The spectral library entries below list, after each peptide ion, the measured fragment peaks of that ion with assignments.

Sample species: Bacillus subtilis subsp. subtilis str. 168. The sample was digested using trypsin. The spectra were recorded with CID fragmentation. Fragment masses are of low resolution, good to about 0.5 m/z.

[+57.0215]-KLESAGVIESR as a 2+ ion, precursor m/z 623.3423
186.13 | 31 <b1>
212.07 | 37
240.08 | 52
262.16 | 53 <y2>
282.16 | 35 <b2-NH3>
332.13 | 45
364.21 | 35
391.24 | 100 <y3>
443.37 | 35
455.23 | 47
458.20 | 60
461.22 | 91
462.25 | 67
474.25 | 59 <y9(2+)>
477.21 | 35
492.31 | 52
495.31 | 38
504.33 | 66 <y4>
510.29 | 54
538.26 | 71
540.48 | 34
541.35 | 32
549.95 | 61
557.35 | 58
558.33 | 43
559.38 | 51
569.44 | 29
574.34 | 83
575.35 | 66
579.49 | 28
586.39 | 74
587.30 | 40
592.54 | 29
600.93 | 107
605.33 | 338
606.31 | 87
614.05 | 1000 <parent-H2O(2+)>
614.89 | 133
653.39 | 39
660.50 | 93 <y6>
670.36 | 73
671.36 | 62
687.52 | 28
688.51 | 36
731.46 | 30 <y7>
783.48 | 56
784.47 | 125
790.57 | 37
818.46 | 124 <y8>
912.53 | 64
913.52 | 94
929.63 | 29
947.52 | 316 <y9>
948.55 | 31 <y9 M+1>
984.62 | 45 <b9>
1004.61 | 79
1005.57 | 155
1017.56 | 32
1026.59 | 28
1027.57 | 68
1060.62 | 184 <y10>
1098.59 | 89
1099.63 | 39
1116.68 | 46
Assignment confidence: fairly confident